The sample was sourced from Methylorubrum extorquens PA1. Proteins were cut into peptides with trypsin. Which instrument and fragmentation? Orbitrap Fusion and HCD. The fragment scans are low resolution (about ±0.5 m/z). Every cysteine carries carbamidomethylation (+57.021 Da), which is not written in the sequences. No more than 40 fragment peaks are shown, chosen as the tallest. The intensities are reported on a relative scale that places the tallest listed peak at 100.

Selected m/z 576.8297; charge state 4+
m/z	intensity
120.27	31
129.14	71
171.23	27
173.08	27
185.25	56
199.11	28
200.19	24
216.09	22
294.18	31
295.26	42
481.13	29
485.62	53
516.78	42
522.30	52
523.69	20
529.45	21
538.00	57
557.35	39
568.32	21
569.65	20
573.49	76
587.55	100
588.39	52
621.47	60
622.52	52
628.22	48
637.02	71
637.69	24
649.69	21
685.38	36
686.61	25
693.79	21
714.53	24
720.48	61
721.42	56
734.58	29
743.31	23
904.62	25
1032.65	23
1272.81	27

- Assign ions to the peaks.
  m/z 294.18: y2 +FK
m/z 522.30: y4 +VE
m/z 621.47: y5 +V
m/z 720.48: y6 +V
m/z 1032.65: y9 +PSQ
m/z 516.78: y9²⁺
m/z 557.35: b6
m/z 538.00: b10²⁺
m/z 587.55: b11²⁺ +V
m/z 1272.81: b12 +V
m/z 637.02: b12²⁺
m/z 685.38: b13²⁺ +P
m/z 129.14: y1-H2O
m/z 628.22: b18³⁺ or b12-H2O²⁺
m/z 120.27: imm. F

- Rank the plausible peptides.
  {"VKGSKGELQFVVPSQVVVEFK": "very strong, 99%"}

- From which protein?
  Large ribosomal subunit protein uL6 (rplF, A9W4S5), residues 26 to 46.

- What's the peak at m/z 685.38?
  The ion b13²⁺ accounts for m/z 685.38: the first 13 residues (VKGSKGELQFVVP), charge 2+.

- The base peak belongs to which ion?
  The signal at m/z 587.55 is annotated b11²⁺: the first 11 residues (VKGSKGELQFV), charge 2+.